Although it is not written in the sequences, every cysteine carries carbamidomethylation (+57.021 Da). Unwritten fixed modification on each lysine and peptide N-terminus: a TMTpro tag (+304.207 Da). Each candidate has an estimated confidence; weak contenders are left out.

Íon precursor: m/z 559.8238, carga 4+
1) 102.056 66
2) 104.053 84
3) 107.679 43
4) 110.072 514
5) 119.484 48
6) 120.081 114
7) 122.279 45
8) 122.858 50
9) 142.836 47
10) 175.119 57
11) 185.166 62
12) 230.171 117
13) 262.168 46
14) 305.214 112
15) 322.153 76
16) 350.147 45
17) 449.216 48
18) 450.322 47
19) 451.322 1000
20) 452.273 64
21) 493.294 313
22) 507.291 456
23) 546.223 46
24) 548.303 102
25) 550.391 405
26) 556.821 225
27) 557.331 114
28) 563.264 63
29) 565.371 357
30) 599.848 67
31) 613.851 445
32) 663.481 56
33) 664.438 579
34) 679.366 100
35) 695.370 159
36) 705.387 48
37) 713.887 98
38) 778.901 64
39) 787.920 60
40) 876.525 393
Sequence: FLVPDHVNMSELVK
P(correct): 99%
PTMs: only the fixed ones; Molecular formula: C90[13C]14H168N20[15N]4O27S; Calculated mass: 2235.2583 Da; Explained intensity: 76%; Bonds covered: 10 of 13; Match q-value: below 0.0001; Precursor neutral mass: 2235.266 Da
Assignments:
ion	m/z
y1	451.322
y2	550.391
y3	663.481
b2	565.371
b3	664.438
b5	876.525
b6++	507.291
b7++	556.821
b8++	613.851
b9++	679.366
b10-H2O++	713.887
b11-NH3++	778.901
internal-PDH	350.147
internal-VPDH	449.216
internal-PDHVN	563.264
E immonium	102.056
M immonium	104.053
H immonium	110.072
F immonium	120.081
tag ion	305.214

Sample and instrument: The sample material stems from Mus musculus. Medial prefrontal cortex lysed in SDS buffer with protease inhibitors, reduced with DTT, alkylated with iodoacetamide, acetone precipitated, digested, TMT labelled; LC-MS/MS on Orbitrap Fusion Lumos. Sample details: material: medial prefrontal cortex. Digestion was done with trypsin. The instrument in this experiment was Orbitrap Fusion Lumos.